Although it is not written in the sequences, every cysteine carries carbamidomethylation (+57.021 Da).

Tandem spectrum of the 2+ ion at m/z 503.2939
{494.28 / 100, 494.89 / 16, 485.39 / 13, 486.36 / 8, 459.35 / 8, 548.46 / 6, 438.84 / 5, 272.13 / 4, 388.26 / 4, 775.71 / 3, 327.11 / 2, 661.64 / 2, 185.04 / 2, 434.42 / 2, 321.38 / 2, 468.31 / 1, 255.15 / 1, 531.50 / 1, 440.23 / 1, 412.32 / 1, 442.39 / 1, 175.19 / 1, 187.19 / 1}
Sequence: ETNLNIK[Label:13C(6)15N(2)]R[Label:13C(6)15N(4)] (confidence 0.99)
Molecular formula: C29[13C]12H74N8[15N]6O14
Matched intensity: 66%
Bonds covered: 5 of 7
Species: Staphylococcus aureus
Measured neutral mass: 1004.573 Da
Assignments: y2 321.38, y3 434.42, y4 548.46, y6 775.71, y6++ 388.26, y7++ 438.84, b3-H2O 327.11, prec-H2O++ 494.28

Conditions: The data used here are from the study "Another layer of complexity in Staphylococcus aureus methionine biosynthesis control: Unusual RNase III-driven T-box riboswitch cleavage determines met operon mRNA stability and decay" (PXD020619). The sample was obtained from Staphylococcus aureus subsp. aureus str. Newman. Enzymatic digestion was performed using trypsin. Precursor fragmentation: CID. Fragments were measured at unit resolution, so match them within 0.5 m/z.